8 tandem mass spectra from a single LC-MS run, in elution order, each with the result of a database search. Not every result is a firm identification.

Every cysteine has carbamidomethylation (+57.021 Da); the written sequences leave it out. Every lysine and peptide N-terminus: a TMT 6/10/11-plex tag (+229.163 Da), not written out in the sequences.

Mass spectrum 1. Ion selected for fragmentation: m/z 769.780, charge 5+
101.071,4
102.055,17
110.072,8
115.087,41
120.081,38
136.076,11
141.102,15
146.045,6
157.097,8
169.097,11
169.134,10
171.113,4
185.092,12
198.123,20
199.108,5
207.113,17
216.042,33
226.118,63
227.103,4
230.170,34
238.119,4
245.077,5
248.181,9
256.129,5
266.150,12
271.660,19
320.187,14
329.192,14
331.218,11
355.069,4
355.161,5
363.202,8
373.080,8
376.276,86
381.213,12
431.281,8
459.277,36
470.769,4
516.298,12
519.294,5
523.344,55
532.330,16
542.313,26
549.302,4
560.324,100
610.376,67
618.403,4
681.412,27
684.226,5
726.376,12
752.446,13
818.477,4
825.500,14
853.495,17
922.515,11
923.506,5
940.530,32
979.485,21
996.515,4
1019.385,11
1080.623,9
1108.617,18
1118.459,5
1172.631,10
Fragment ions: y1 at 376.276, y2 at 523.344, y3 at 610.376, y4 at 681.412, y5 at 752.446, y7 at 996.515, b1 at 331.218, b2 at 459.277, b3 at 560.324, b6 at 853.495, b7 at 940.530, b9 at 1108.617, y7-NH3 at 979.485, b3-H2O at 542.313, b7-H2O at 922.515, b7-NH3 at 923.506, a2 at 431.281, a3 at 532.330, a6 at 825.500, a9 at 1080.623, int PA-CO at 141.102, int SP-CO at 157.097, int PA at 169.097, int TP-CO at 171.113, int SP at 185.092, int PQ-CO at 198.123, int TP at 199.108, int PQ at 226.118, int SPA-H2O at 238.119, int ED at 245.077, int SPA at 256.129, int PAP at 266.150, int Y(+79.97)E-H2O at 355.069, int Y(+79.97)E at 373.080, int PPVS at 381.213, int PPVSPA at 549.302, int PVY(+79.97)ED at 684.226, int PTEERL at 726.376, Imm-Q at 101.071, Imm-E at 102.055, Imm-F at 120.081, Imm-Y at 136.076, Imm-Y(ph) at 216.042, intact tag at 230.170
Shortlist: {"TQTPPVSPAPQPTEERLPSS(+79.97)PVY(+79.97)EDAASFK": 0.55, "TQTPPVSPAPQPTEERLPS(+79.97)SPVY(+79.97)EDAASFK": 0.15, "TQTPPVSPAPQPT(+79.97)EERLPSSPVY(+79.97)EDAASFK": 0.05, "TQTPPVSPAPQPTEERLPS(+79.97)S(+79.97)PVYEDAASFK": 0.05}
The fragments leave the site open.
Organism: Homo sapiens

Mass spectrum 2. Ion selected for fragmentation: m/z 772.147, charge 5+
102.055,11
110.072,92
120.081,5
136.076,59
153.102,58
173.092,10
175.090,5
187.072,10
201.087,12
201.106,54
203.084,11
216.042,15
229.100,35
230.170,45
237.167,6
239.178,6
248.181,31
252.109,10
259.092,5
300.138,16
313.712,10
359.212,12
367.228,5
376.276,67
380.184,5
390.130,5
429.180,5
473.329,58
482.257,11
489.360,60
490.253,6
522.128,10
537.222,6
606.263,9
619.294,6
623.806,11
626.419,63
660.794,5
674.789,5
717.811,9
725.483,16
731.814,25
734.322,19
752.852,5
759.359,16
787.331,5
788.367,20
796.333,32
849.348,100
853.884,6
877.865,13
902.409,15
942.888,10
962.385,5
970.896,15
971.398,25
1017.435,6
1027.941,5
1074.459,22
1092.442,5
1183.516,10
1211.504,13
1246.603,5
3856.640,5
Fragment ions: y1 at 376.276, y2 at 489.360, y3 at 626.419, y3^2+ at 313.712, y4 at 725.483, y7 at 1246.603, y7^2+ at 623.806, y9^2+ at 752.852, y10^2+ at 788.367, y11^2+ at 853.884, y12^2+ at 902.409, b1 at 359.212, b2 at 490.253, b3 at 619.294, b4 at 734.322, b5 at 849.348, b7 at 1017.435, b8 at 1074.459, b9^2+ at 606.263, b10^2+ at 674.789, b11^2+ at 731.814, b12^2+ at 796.333, b13^2+ at 877.865, b15^2+ at 970.896, b12-H2O^2+ at 787.331, b15-NH3^2+ at 962.385, int AE-CO at 173.092, int MA-CO at 175.090, int EG at 187.072, int AE at 201.087, int PM-CO at 201.106, int MA at 203.084, int PM at 229.100, int HN at 252.109, int EE at 259.092, int PMA at 300.138, int PMAE at 429.180, int YDY(+79.97) at 522.128, Imm-E at 102.055, Imm-H at 110.072, Imm-Y at 136.076, Imm-Y(ph) at 216.042, intact tag at 230.170, b15^2+ 13C at 971.398
Shortlist: {"EMEDDPAGHHNEYEGIPMAEEYDY(+79.97)VHLK": 0.60, "EMEDDPAGHHNEYEGIPMAEEY(+79.97)DYVHLK": 0.40}
The fragments leave the site open.
Organism: Homo sapiens

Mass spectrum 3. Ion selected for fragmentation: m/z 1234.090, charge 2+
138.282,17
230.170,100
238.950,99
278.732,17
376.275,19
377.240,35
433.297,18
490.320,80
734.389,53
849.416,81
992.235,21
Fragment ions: y1 at 376.275, y2 at 433.297, b1 at 377.240, b2 at 490.320, b4 at 734.389, b5 at 849.416, intact tag at 230.170
Shortlist: {"FLEDDPSDPTY(+79.97)TSSLGGK": 0.45, "FLEDDPS(+79.97)DPTYTSSLGGK": 0.15, "FLEDDPSDPTYTS(+79.97)SLGGK": 0.10, "FLEDDPSDPTYT(+79.97)SSLGGK": 0.05}
The fragments leave the site open.

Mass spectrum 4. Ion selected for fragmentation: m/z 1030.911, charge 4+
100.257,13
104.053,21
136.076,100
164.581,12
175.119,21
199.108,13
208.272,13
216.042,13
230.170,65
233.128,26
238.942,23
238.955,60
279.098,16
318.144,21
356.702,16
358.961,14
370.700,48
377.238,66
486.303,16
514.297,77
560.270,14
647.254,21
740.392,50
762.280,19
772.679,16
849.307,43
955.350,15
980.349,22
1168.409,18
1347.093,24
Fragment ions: y1 at 175.119, y5 at 647.254, y6 at 762.280, y7 at 849.307, y8 at 980.349, y10 at 1168.409, b1 at 377.238, b2 at 514.297, b4 at 740.392, b4^2+ at 370.700, a2 at 486.303, int YD at 279.098, int PYG at 318.144, int PYGLE at 560.270, Imm-M at 104.053, Imm-Y at 136.076, Imm-Y(ph) at 216.042, intact tag at 230.170
Shortlist: {"FHPEPYGLEDDQRS(+79.97)MGYDDLDYGMMSDY(+79.97)GTAR": 0.35, "FHPEPYGLEDDQRSMGY(+79.97)DDLDYGMMSDY(+79.97)GTAR": 0.25, "FHPEPYGLEDDQRSMGYDDLDY(+79.97)GMMSDY(+79.97)GTAR": 0.20, "FHPEPY(+79.97)GLEDDQRSMGYDDLDYGMMSDY(+79.97)GTAR": 0.05}
The fragments leave the site open.
Organism: Homo sapiens

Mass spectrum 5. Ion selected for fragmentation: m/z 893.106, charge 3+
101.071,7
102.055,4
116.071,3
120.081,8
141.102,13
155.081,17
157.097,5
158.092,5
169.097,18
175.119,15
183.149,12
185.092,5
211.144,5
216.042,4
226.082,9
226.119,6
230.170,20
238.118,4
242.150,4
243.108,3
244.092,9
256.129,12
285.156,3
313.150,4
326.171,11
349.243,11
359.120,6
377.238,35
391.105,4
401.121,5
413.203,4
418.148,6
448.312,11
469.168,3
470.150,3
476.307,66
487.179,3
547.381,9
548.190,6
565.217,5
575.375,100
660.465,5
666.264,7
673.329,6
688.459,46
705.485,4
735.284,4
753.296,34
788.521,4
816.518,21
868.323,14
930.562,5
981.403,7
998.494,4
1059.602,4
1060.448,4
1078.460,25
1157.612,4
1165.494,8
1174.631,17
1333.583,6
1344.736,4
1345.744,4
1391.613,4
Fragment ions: y1 at 175.119, y2 at 418.148, y3 at 565.217, y4 at 666.264, y5 at 753.296, y6 at 868.323, y7 at 981.403, y8 at 1078.460, y9 at 1165.494, y11 at 1333.583, b1 at 377.238, b2 at 476.307, b3 at 575.375, b4 at 688.459, b5 at 816.518, b6 at 930.562, b7 at 1059.602, b8 at 1174.631, b10 at 1344.736, y1-NH3 at 158.092, y2-NH3 at 401.121, y3-NH3 at 548.190, y5-H2O at 735.284, y8-H2O at 1060.448, b8-NH3 at 1157.612, a1 at 349.243, a2 at 448.312, a3 at 547.381, a4 at 660.465, a5 at 788.521, int PA-CO at 141.102, int GP at 155.081, int SP-CO at 157.097, int PA at 169.097, int PL-CO at 183.149, int SP at 185.092, int PL at 211.144, int NE-H2O at 226.082, int GPA at 226.119, int PAS-H2O at 238.118, int IQ at 242.150, int QN at 243.108, int NE at 244.092, int PAS at 256.129, int GPAS at 313.150, int PLD at 326.171, int NED at 359.120, int FY(+79.97) at 391.105, int SPLD at 413.203, int QNED at 487.179, Imm-Q at 101.071, Imm-E at 102.055, Imm-F at 120.081, Imm-Y(ph) at 216.042, intact tag at 230.170, b10 13C at 1345.744
Shortlist: {"FVVIQNEDLGPASPLDSTFY(+79.97)R": 0.99}
Theoretical neutral mass: 2676.3039 Da
Matched intensity: 96%
Organism: Homo sapiens
Residues the ladder does not order: L9-G10, P11-A12

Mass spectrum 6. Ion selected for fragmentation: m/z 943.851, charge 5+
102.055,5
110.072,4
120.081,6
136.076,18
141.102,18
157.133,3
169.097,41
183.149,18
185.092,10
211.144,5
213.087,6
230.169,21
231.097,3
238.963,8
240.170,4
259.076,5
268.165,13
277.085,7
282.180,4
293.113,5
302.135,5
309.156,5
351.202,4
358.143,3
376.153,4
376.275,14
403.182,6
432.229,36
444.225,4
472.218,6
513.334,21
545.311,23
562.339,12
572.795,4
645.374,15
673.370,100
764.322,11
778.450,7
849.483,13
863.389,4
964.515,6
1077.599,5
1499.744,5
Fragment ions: y1 at 376.275, y2 at 513.334, y4 at 778.450, y5 at 849.483, y6 at 964.515, y7 at 1077.599, b2 at 432.229, b3 at 545.311, b4 at 673.370, a4 at 645.374, int AP-CO at 141.102, int AP at 169.097, int PL-CO at 183.149, int DP-CO at 185.092, int PL at 211.144, int DP at 213.087, int TE at 231.097, int M(+15.99)E-H2O at 259.076, int PAV at 268.165, int M(+15.99)E at 277.085, int PLA at 282.180, int YE at 293.113, int TEA at 302.135, int PPN at 309.156, int EVM(+15.99)-H2O at 358.143, int EVM(+15.99) at 376.153, int HQH at 403.182, int PPNY at 472.218, Imm-E at 102.055, Imm-H at 110.072, Imm-F at 120.081, Imm-Y at 136.076, intact tag at 230.169
Shortlist: {"SDLQPPNYY(+79.97)EVM(+15.99)EFDPLAPAVTTEAIYEEIDAHQHK": 0.35, "SDLQPPNYYEVM(+15.99)EFDPLAPAVTTEAIY(+79.97)EEIDAHQHK": 0.30, "SDLQPPNYYEVM(+15.99)EFDPLAPAVT(+79.97)TEAIYEEIDAHQHK": 0.10, "SDLQPPNYYEVM(+15.99)EFDPLAPAVTT(+79.97)EAIYEEIDAHQHK": 0.05}
The fragments leave the site open.

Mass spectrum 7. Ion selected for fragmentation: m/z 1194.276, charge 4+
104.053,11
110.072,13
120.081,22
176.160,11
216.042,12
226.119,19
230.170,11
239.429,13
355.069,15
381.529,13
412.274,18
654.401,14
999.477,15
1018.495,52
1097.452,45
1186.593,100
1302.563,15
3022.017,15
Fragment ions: y10 at 1018.495, y12 at 1186.593, b7 at 1097.452, b2-H3PO4 at 412.274, b4-H3PO4 at 654.401, b7-H3PO4 at 999.477, b10-H3PO4 at 1302.563, int PQ at 226.119, Imm-M at 104.053, Imm-H at 110.072, Imm-F at 120.081, Imm-Y(ph) at 216.042, intact tag at 230.170
Shortlist: {"S(+79.97)LLEDDDMGDLVDAEEY(+79.97)LVPQQGFFCPDPAPGAGGMVHHR": 0.60}

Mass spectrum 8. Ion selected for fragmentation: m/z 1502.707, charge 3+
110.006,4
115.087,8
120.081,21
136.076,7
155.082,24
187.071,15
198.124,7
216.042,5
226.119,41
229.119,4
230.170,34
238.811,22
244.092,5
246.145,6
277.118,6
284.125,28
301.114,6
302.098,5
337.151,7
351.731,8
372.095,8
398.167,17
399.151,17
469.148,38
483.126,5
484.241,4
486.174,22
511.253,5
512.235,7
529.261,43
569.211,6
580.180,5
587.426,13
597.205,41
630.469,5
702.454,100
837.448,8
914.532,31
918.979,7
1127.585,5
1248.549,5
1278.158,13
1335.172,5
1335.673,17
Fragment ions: y2 at 246.145, y5 at 529.261, b1 at 587.426, b2 at 702.454, b2^2+ at 351.731, b4 at 914.532, b10^2+ at 837.448, b11^2+ at 918.979, b18^2+ at 1335.172, y2-NH3 at 229.119, y5-H2O at 511.253, y5-NH3 at 512.235, int PGE at 284.125, int GEN at 301.114, int PGEN at 398.167, Imm-F at 120.081, Imm-Y at 136.076, intact tag at 230.170
Shortlist: {"KDPDERPTFEYIQSFLEDYFTAT(+79.97)EPQYQPGENL": 0.35, "KDPDERPTFEYIQSFLEDYFTATEPQY(+79.97)QPGENL": 0.20, "KDPDERPTFEYIQSFLEDYFT(+79.97)ATEPQYQPGENL": 0.20, "KDPDERPTFEYIQSFLEDY(+79.97)FTATEPQYQPGENL": 0.15}
The fragments leave the site open.
Organism: Homo sapiens

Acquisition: Sample origin: Homo sapiens. Recorded for this sample: material: epithelial cells; health: HER2-positive breast cancer; extract: phosphotyrosine immunoprecipitation and IMAC phosphopeptide enrichment. Cleavage enzyme: trypsin. Run on Q Exactive, fragmented with HCD.